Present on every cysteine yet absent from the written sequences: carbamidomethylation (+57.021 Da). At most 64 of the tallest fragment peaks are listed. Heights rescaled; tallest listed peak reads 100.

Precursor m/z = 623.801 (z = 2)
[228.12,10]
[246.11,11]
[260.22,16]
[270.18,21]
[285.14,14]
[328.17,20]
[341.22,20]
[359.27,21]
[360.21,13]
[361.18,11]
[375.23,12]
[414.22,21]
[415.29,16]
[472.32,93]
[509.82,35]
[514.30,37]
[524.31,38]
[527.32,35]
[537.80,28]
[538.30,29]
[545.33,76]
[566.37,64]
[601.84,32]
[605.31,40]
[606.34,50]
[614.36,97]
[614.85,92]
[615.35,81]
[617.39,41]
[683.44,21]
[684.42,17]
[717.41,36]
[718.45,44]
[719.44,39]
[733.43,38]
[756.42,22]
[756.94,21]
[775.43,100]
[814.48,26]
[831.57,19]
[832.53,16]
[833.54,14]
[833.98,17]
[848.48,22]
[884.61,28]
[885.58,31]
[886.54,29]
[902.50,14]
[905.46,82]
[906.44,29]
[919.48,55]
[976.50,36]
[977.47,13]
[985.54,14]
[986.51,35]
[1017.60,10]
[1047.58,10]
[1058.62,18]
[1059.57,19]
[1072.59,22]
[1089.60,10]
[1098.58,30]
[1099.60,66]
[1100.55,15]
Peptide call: (+43.01)-GVQWNFPEAR
Match confidence: 0.90
Calculated monoisotopic mass: 1245.5891 Da | Source protein: TetH (tetH, A4ZV25) | Residues: 103-112 | Observed mass: 1245.587 Da
Interpreted peaks:
ion	m/z
y2-H2O+	228.12
y2+	246.11
b3+	328.17
y3+	375.23
y4+	472.32
b4+	514.30
y8++	524.31
prec-H2O++	614.85
y6+	733.43
b6+	775.43
y7-NH3+	902.50
y7+	919.48
y8+	1047.58
b9+	1072.59

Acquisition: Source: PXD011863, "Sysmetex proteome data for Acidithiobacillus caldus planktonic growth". The sample was taken from Acidithiobacillus caldus. Recorded for this sample: material: planktonic cells. Protease: trypsin. Mass spectrometer: LTQ Orbitrap Elite. Fragment m/z values are accurate only to about 0.5.